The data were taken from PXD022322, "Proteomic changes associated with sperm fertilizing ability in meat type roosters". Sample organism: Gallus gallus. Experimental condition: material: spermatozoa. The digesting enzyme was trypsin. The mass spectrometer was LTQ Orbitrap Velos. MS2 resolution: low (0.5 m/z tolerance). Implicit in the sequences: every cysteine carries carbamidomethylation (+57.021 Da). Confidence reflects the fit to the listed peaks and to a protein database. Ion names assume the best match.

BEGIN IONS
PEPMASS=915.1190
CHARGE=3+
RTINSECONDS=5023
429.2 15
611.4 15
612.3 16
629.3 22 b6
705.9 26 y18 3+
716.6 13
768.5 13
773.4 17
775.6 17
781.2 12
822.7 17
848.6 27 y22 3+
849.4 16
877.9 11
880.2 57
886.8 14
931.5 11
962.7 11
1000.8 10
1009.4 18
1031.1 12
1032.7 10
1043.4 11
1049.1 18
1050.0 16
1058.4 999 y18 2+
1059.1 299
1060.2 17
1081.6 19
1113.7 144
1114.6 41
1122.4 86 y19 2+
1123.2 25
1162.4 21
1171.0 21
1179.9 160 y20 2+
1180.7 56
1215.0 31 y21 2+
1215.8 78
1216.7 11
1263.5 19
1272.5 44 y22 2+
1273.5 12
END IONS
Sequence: SINADQPCVDVISQALTYVQTQHR (firm)
Modifications: only the fixed ones
Chemical formula: C116H187N35O40S
Theoretical neutral mass: 2742.3395 Da
Precursor mass error: -1.6 ppm
Matched intensity: 56%
Cleavages seen: 5 of 23
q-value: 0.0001
Organism: Gallus gallus
Observed mass: 2742.335 Da
Order not fixed by the main ion series: S1-I2, P7-R24